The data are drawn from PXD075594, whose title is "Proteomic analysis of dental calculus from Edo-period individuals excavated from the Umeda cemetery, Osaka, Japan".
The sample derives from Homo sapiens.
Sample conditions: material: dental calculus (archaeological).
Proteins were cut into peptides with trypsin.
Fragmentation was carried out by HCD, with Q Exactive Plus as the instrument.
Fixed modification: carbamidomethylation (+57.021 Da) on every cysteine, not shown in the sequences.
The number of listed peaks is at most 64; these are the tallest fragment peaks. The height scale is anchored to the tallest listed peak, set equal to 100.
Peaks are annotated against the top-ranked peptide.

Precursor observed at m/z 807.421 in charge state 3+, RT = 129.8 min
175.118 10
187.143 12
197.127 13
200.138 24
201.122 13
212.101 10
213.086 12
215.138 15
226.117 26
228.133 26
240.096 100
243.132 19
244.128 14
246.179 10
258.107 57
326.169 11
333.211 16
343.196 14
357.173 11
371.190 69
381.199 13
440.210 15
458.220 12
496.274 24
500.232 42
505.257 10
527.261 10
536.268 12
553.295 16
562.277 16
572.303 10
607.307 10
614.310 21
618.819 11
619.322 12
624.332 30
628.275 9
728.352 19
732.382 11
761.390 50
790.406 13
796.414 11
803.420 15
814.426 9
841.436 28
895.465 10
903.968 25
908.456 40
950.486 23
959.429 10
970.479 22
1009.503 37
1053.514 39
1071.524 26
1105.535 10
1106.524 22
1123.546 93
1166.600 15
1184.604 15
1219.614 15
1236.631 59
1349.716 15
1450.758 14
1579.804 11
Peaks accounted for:
mz,ion
246.179,y2
333.211,y3
496.274,y4
624.332,y5
761.390,y6
381.199,y6++
908.456,y7
1009.503,y8
505.257,y8++
1123.546,y9
562.277,y9++
1236.631,y10
618.819,y10++
1349.716,y11
1450.758,y12
1579.804,y13
790.406,y13++
903.968,y15++
458.220,b4
536.268,b9++
607.307,y5-NH3
1105.535,y9-H2O
1106.524,y9-NH3
1219.614,y10-NH3
440.210,b4-H2O
527.261,b9-H2O++
1166.600,b10-H2O
187.143,internal TI-CO
197.127,internal TI-H2O
200.138,internal NI-CO
215.138,internal TI
228.133,internal NI
243.132,internal LE
357.173,internal NIE
371.190,internal QLE
619.322,y10++ iso1
Leading candidate: SQLERNIETIINTFHQYSVK
Probability correct: 95%
Not ruled out: SLQERNIETIINTFHQYSVK, 5%
Two adjacent residues could be the other way round.
Matched intensity: 57%
Species: Homo sapiens
Order not fixed by the main ion series: S1-E4, N6-I7, V19-K20